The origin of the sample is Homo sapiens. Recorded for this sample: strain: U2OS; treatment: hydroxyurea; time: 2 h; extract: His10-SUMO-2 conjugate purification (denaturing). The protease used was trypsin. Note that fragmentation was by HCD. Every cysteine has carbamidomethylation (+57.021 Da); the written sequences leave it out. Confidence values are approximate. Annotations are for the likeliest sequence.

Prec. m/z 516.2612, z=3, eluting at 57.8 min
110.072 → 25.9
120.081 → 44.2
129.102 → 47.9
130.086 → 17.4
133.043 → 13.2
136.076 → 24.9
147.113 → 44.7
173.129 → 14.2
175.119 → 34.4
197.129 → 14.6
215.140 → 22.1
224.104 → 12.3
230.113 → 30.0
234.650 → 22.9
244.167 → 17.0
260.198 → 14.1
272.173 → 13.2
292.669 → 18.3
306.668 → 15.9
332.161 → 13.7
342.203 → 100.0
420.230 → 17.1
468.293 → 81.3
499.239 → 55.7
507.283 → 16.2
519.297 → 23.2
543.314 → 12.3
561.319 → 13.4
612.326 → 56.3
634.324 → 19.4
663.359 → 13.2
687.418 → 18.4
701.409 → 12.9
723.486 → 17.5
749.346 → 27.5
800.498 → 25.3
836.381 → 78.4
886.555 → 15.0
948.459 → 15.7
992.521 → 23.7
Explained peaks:
immonium H: 110.072
y1-H2O: 129.102
y1-NH3: 130.086
immonium C(cam): 133.043
y1: 147.113
a2: 197.129
y2: 260.198
b5++: 306.668
y3: 420.230
b4: 499.239
y4: 519.297
b5: 612.326
y5: 634.324
y6: 749.346
y7: 836.381
Top hit: [Gln->pyro-Glu]-QLHHLVSDDVCLK
Confidence in the match: confident
Alternatives: none close
Mods: cyclisation to pyroglutamate on the N-terminus
Molecular formula: C67H107N19O21S
Theoretical neutral mass: 1545.7610 Da
Error: +0.5 ppm
Explained intensity: 43%
Bond coverage: 9 of 12
Protein: Paired amphipathic helix protein Sin3b (SIN3B, O75182)
Species: Homo sapiens
Neutral mass: 1545.762 Da
Residues the ladder does not order: Q1-H4